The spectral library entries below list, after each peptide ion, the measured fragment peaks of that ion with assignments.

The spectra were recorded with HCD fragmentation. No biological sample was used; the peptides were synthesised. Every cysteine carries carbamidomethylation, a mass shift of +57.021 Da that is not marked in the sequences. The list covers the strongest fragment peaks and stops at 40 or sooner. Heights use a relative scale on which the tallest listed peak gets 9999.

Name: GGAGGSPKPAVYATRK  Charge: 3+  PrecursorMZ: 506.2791
<pre>
129.1024 ... 562 y1-H2O
136.0759 ... 912 Y immonium
141.0660 ... 1130
173.1285 ... 878
186.0874 ... 1157 b3
201.1234 ... 340
215.1139 ... 419 a4
226.1551 ... 998 int(PK)
243.1088 ... 668 b4
319.6847 ... 2193 y5^2
369.1517 ... 731 b6-H2O
369.2192 ... 456 y6^2
387.1622 ... 395 b6
404.2617 ... 841 y3
426.2407 ... 533
431.2324 ... 349 b11-H2O^2
440.2376 ... 469 b11^2
444.5860 ... 1764 y13^3
453.2638 ... 947 y8^2
462.2618 ... 564
468.2650 ... 4764 y14^3
475.2988 ... 2162 y4
487.2722 ... 1596 y15^3
494.6016 ... 359
500.2767 ... 3390 precursor-H2O^3
565.8378 ... 3315 y10^2
593.8028 ... 367
602.3279 ... 410
609.3536 ... 1448 y11^2
628.8597 ... 717 y12-H2O^2
637.8646 ... 3246 y12^2
638.3635 ... 5019 y5
657.3702 ... 783 y13-H2O^2
658.3241 ... 1286
666.3751 ... 9999 y13^2
701.8943 ... 1459 y14^2
737.4314 ... 373 y6
780.4005 ... 1096 b10
879.4686 ... 1272 b11
905.5213 ... 1071 y8
</pre>
Conf.: 0.99